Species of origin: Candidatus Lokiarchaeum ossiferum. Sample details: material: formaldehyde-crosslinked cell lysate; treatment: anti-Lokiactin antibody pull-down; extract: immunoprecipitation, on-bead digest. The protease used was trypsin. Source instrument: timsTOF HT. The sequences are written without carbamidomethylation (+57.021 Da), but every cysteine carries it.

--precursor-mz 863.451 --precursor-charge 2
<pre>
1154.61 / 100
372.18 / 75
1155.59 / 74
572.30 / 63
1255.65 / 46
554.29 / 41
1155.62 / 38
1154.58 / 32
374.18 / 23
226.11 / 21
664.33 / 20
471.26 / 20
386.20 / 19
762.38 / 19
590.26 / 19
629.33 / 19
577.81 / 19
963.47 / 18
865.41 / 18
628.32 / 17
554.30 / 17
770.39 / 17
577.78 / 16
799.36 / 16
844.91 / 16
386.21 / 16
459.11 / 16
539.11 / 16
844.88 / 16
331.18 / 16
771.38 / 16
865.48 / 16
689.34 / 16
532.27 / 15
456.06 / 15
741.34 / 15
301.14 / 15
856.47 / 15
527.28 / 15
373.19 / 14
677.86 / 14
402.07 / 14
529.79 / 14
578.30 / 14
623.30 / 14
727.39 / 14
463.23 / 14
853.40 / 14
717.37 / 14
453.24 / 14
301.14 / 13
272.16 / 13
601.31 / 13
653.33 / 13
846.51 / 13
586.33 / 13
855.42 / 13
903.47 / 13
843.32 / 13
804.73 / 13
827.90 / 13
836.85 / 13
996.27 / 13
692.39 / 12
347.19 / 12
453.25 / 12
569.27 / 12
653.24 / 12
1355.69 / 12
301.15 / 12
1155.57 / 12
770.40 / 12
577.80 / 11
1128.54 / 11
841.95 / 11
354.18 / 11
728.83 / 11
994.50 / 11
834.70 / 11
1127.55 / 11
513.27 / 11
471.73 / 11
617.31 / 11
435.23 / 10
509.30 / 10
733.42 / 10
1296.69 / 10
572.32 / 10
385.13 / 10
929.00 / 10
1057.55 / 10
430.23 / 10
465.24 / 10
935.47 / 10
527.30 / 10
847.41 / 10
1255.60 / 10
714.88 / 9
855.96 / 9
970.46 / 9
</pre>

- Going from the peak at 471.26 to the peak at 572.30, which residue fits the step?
  The gap comes to 101.04. The residue that fits is threonine (T), residue mass 101.05.

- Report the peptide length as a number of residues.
  The peptide is 17 residues long.

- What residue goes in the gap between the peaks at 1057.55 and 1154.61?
  The observed gap, 97.06, agrees with the residue mass of proline (P), 97.05.

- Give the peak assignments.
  {"430.23": "y4", "586.33": "y5", "903.47": "y8", "1057.55": "y10", "1154.61": "y11", "577.81": "y11^2+", "1255.65": "y12", "628.32": "y12^2+", "677.86": "y13^2+", "770.40": "y15^2+", "301.15": "b3", "372.18": "b4", "471.26": "b5", "572.30": "b6", "1296.69": "b13", "354.18": "b4-H2O", "453.25": "b5-H2O", "554.29": "b6-H2O"}

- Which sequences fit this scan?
  SVNAVTPPGMSVRPEGK
Conf.: 0.99

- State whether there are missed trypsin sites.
  Missed cleavages: none.

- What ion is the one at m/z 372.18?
  The peak at m/z 372.18 is the ion b4, which here means the first 4 residues (SVNA), charge 1+.

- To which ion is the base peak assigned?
  m/z 1154.61 is identified as y11, representing the last 11 residues (PPGMSVRPEGK), charge 1+.